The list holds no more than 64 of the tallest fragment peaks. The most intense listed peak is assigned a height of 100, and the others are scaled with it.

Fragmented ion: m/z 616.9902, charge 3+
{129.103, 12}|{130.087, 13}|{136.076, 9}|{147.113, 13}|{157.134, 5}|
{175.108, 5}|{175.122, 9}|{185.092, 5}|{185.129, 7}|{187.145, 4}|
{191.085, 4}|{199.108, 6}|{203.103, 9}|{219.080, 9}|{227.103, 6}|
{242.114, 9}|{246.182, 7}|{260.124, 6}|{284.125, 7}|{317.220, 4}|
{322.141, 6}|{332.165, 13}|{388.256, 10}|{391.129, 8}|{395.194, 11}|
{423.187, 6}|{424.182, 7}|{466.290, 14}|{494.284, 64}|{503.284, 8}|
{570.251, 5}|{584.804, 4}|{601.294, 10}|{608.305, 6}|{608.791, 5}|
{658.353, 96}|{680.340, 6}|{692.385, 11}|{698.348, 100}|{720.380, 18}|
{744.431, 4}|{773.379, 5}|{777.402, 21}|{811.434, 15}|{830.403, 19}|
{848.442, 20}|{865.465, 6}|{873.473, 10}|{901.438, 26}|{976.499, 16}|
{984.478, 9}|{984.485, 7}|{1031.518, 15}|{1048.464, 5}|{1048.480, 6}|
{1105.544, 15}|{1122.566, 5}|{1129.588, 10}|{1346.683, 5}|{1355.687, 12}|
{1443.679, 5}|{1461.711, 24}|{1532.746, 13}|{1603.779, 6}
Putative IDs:
#1 RLSHPEGAQEQIDAAVK, probability 99%
PTMs: none
Chemical formula: C78H129N25O27
Calculated monoisotopic mass: 1847.9490 Da
Intensity explained: 42%
Backbone bonds with an ion: 11 of 16
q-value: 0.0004
Source protein: Phosphoacetylglucosamine mutase (SMACR_05188, A0A8S8ZSI7)
Position in protein: 482-498
Order not fixed by the main ion series: R1-H4, P5-E6, Q11-I12
Peak identities:
129.103	y1-H2O
130.087	y1-NH3
147.113	y1
246.182	y2
284.125	int. PEG
317.220	y3
388.256	y4
466.290	a4
494.284	b4
503.284	y5
608.305	b11-H2O²⁺
608.791	b11-NH3²⁺
692.385	a6
720.380	b6
744.431	y7
777.402	b7
848.442	b8
873.473	y8
976.499	b9
1105.544	b10
1129.588	y11
1346.683	b12
1355.687	y13
1461.711	b13
1532.746	b14
1603.779	b15

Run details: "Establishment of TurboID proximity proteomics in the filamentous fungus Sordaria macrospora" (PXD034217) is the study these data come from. Taxon: Sordaria macrospora. The enzyme used for digestion was trypsin. Acquisition instrument: Q Exactive HF. Multiply charged fragments may be listed at their singly charged m/z, since the data were charge-deconvoluted.